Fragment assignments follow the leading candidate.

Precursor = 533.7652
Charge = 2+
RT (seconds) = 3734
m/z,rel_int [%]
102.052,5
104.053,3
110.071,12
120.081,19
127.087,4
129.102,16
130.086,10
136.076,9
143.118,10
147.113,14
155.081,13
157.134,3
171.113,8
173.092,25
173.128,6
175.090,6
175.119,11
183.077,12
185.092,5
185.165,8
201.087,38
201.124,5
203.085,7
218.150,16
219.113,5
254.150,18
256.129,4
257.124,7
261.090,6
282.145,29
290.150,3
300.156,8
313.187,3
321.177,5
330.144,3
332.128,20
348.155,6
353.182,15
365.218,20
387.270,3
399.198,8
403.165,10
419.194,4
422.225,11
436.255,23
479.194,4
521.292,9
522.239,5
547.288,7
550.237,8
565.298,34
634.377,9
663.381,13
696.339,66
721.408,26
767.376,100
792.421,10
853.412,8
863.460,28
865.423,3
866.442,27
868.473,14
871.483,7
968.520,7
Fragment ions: 147.113 y1 +K, 218.150 y2 +A, 365.218 y3 +F, 436.255 y4 +A, 565.298 y5 +E, 696.339 y6 +M, 767.376 y7 +A, 866.442 y8 +V, 201.087 b2 +EA, 300.156 b3 +V, 129.102 y1-H2O, 130.086 y1-NH3, 201.124 y2-NH3, 547.288 y5-H2O, 183.077 b2-H2O, 282.145 b3-H2O, 353.182 b4-H2O, 173.092 a2, 143.118 internal AV-CO, 171.113 internal AV, 175.090 internal AM-CO, 203.085 internal AM, 219.113 internal AF, 261.090 internal ME, 290.150 internal AFA, 330.144 internal EAF-H2O, 332.128 internal AME, 348.155 internal EAF, 403.165 internal AMEA, 419.194 internal EAFA, 479.194 internal MEAF, 104.053 immonium M, 120.081 immonium F
Proposed peptide: EAVAMEAFAK
Certainty: 0.99
Other candidates: -
PTMs: none
Formula: C47H75N11O15S
Theoretical neutral mass: 1065.5165 Da
Precursor mass error: -0.6 ppm
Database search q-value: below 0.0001
Protein: T-complex protein 1 subunit beta (g.11956, A0A1B6GB87)
Location: 431-440
Precursor neutral mass: 1065.516 Da
Probable co-eluting peptide: AGAFSLVTSSK (2+), giving 321.177 y3, 422.225 y4, 521.292 y5, 634.377 y6, 721.408 y7, 868.473 y8

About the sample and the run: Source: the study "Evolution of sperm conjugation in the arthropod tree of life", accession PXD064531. The sample: organism: Cuerna striata; material: spermatostyles (pooled from several males); extract: SDS-PAGE gel slice, in-gel tryptic digest; fraction: gel slice 2. For digestion, trypsin was used. Acquisition instrument: Orbitrap Fusion Lumos.